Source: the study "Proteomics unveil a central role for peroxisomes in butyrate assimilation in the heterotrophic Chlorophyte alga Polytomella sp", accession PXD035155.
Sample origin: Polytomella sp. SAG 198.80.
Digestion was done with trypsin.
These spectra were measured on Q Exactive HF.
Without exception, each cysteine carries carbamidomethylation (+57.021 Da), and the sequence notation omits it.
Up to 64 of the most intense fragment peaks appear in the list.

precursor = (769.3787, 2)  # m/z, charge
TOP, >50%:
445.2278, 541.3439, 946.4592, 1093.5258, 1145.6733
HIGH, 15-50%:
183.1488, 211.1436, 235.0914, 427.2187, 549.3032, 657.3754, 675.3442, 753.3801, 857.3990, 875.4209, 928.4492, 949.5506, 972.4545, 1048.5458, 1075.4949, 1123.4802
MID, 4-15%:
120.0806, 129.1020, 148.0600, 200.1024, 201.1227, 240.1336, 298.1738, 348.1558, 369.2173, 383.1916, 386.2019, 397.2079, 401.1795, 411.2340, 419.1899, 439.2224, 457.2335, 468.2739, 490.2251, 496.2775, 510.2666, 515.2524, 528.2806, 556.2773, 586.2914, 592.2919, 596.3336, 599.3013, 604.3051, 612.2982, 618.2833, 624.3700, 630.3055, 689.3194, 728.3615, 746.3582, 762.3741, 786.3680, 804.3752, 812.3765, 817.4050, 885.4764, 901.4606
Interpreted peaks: {"148.0600": "y1 +E", "235.0914": "y2 +S", "445.2278": "y4 +PL", "592.2919": "y5 +F", "386.2019": "b3 +EKQ", "457.2335": "b4 +A", "528.2806": "b5 +A", "675.3442": "b6 +F", "875.4209": "b8 +EA", "946.4592": "b9 +A", "1093.5258": "b10 +F", "427.2187": "y4-H2O", "240.1336": "b2-H2O", "510.2666": "b5-H2O", "786.3680": "b7-H2O", "928.4492": "b9-H2O", "298.1738": "int. PLS", "348.1558": "int. AFE", "419.1899": "int. AAFE", "120.0806": "imm. F"}
Potential peptides: {"EKQAAFEAAFPLSE": "almost certain, 99%"}
Modifications: none | Chemical formula: C70H104N16O23 | Monoisotopic mass: 1536.7460 Da | Mass error: -2.1 ppm | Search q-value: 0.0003 | Neutral mass: 1536.743 Da | Stretches of unproven order: E1-Q3, E7-A8, P11-L12